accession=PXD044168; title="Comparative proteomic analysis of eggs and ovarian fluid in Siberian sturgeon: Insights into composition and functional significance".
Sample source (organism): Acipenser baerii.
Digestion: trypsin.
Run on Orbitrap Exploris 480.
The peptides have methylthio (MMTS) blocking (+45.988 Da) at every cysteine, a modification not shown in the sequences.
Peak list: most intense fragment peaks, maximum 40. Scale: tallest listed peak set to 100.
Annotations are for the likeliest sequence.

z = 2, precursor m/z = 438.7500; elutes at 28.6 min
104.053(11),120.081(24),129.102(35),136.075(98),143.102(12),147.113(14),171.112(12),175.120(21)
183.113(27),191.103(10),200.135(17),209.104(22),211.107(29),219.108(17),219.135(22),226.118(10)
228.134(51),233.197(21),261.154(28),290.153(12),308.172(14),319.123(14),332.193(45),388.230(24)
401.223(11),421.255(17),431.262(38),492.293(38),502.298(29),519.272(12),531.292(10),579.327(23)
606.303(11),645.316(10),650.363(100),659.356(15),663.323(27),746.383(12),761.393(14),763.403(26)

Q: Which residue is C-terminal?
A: That is lysine (K).

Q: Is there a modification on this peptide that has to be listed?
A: No, there is none to report.

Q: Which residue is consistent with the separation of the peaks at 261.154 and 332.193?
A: The observed gap, 71.039, agrees with the residue mass of alanine (A), 71.037.

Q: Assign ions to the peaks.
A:
* 147.113 = y1 +K
* 261.154 = y2 +N
* 332.193 = y3 +A
* 431.262 = y4 +V
* 502.298 = y5 +A
* 763.403 = y7 +NF
* 228.134 = b2 +LN
* 129.102 = y1-H2O
* 746.383 = y7-NH3
* 211.107 = b2-NH3
* 120.081 = Imm-F

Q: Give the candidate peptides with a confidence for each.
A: LNFAVANK [firm]